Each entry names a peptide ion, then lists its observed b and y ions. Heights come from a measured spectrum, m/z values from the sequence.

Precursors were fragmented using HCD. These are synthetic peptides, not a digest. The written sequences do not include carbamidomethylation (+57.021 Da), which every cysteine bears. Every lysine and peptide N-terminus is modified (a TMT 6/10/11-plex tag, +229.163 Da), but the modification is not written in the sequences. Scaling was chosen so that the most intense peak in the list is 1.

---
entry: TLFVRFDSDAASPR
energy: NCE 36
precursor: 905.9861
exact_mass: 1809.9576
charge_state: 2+
mz: [175.119,272.172,331.218,359.204,430.241,444.302,501.278,554.821,591.370,598.337,616.305,655.851,684.339,690.439,703.337,726.888,740.881,770.404,818.364,818.930,846.540,965.432,1108.635,1310.694,1381.731,1539.800]
y: [0.19,0.21,0.17,0.06,0.04,0.15,1.00,0.11,0.19,0.01,0.02,0.21,0.02,0.13,0.38,0.08,0.03,0.07,0.04,0.04,0.05,0.06,0.19,0.26,0.02,0.03]
ion: ["y1","y2","b1","y3","y4","b2","y5","b7++","b3","b8++","y6","b9++","y12++","b4","y7","b11++","y13++","b12++","y8","b13++","b5","y9","b7","b9","b10","b12"]

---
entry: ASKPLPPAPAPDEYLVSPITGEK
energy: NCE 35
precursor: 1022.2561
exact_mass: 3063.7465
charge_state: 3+
mz: [301.207,373.252,376.276,388.239,421.779,437.266,478.321,480.782,505.318,526.847,562.340,575.373,610.892,659.418,663.387,694.937,745.497,776.472,800.977,842.550,865.498,873.524,922.996,947.030,955.634,960.556,1003.572,1053.106,1055.567,1059.625,1172.709,1220.777,1317.829,1335.772,1388.867,1464.815,1579.842,1600.946,1676.894,1729.989,1747.932,1844.984]
y: [0.06,0.15,0.32,0.04,0.03,0.04,0.75,0.02,0.08,0.25,0.34,0.04,0.60,0.04,0.50,0.38,0.47,0.10,0.14,0.10,0.29,1.00,0.01,0.17,0.95,0.90,0.08,0.02,0.10,0.41,0.14,0.45,0.01,0.07,0.20,0.04,0.01,0.01,0.09,0.02,0.02,0.04]
ion: ["b1","b3++","y1","b2","b4++","y6++","b5++","y7++","y2","b6++","y3","b7++","b8++","b9++","y4","b10++","b3","y5","b12++","b4","b13++","y6","y15++","b14++","b5","y7","b15++","b16++","y18++","y8","y9","b8","b9","y10","b10","y11","y12","b12","y13","b13","y14","y15"]

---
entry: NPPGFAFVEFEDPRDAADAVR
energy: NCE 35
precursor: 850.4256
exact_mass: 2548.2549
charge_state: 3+
mz: [175.119,344.213,345.224,441.266,485.757,595.340,602.326,681.326,717.353,742.409,813.446,960.514,970.506,974.476,1006.479,1055.005,1059.583,1103.026,1103.532,1138.545,1188.625,1579.763]
y: [0.13,0.24,0.22,0.03,1.00,0.02,0.07,0.02,0.06,0.04,0.08,0.05,0.11,0.01,0.01,0.03,0.02,0.04,0.11,0.01,0.03,0.12]
ion: ["y1","b1","y3","b2","y9++","b4","y6","y12++","y7","b5","b6","b7","y9","b15++","y18++","y19++","b8","b18++","y20++","b19++","b9","b12"]

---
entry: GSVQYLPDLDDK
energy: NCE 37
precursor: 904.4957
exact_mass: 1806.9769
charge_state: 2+
mz: [287.192,374.224,376.276,466.250,473.292,491.303,601.351,606.330,719.414,764.414,834.441,877.498,931.493,1044.578,1089.578,1202.662,1207.641,1317.689,1335.699,1432.716,1434.768]
y: [0.13,0.40,0.87,0.01,0.41,0.55,1.00,0.13,0.40,0.90,0.06,0.53,0.80,0.16,0.15,0.02,0.10,0.07,0.03,0.05,0.02]
ion: ["b1","b2","y1","y6++","b3","y2","b4","y3","y4","b5","y5","b6","y6","y7","b8","b9","y8","b10","y9","b11","y10"]

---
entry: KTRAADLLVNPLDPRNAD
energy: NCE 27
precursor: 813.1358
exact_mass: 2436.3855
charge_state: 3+
mz: [551.343,572.279,664.427,713.961,770.982,819.509,876.051,933.564,1336.722]
y: [0.11,0.80,0.02,0.04,0.08,0.01,0.01,1.00,0.02]
ion: ["b6++","y5","b8++","b9++","b10++","b11++","b12++","b13++","y12"]

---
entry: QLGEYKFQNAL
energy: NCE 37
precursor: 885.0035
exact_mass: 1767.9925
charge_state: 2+
mz: [358.229,471.313,528.334,589.353,657.377,662.887,726.916,783.938,819.456,949.567,1112.630,1177.698,1241.673,1298.694,1324.767,1411.778]
y: [1.00,0.38,0.14,0.41,0.37,0.26,0.54,0.78,0.35,0.14,0.13,0.03,0.02,0.17,0.02,0.13]
ion: ["b1","b2","b3","b6++","b4","b7++","b8++","b9++","b10++","y6","y7","b6","y8","y9","b7","y10"]

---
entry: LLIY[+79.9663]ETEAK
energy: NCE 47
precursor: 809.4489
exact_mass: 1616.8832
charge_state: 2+
mz: [343.254,376.276,447.313,456.338,569.422,576.355,677.403,806.446,812.452]
y: [1.00,0.27,0.19,0.54,0.14,0.04,0.04,0.02,0.03]
ion: ["b1","y1","y2","b2","b3","y3","y4","y5","b4"]

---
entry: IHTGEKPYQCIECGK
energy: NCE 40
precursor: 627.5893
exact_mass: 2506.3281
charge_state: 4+
mz: [240.660,291.184,297.168,319.695,343.254,375.566,376.276,384.216,407.917,433.297,462.271,480.313,504.957,562.845,581.361,593.328,611.371,638.382,692.903,722.370,756.932,767.425,835.455,836.948,995.485]
y: [0.09,0.06,0.04,0.07,0.29,0.22,0.31,0.11,0.11,0.68,0.12,0.24,0.11,1.00,0.04,0.69,0.04,0.04,0.23,0.59,0.25,0.13,0.10,0.07,0.06]
ion: ["b2++","b3++","y3++","b4++","b1","b6+++","y1","b5++","b7+++","y2","b8+++","b2","b9+++","b6++","b3","y3","b7++","b4","b8++","y4","b9++","b5","y5","b10++","y6"]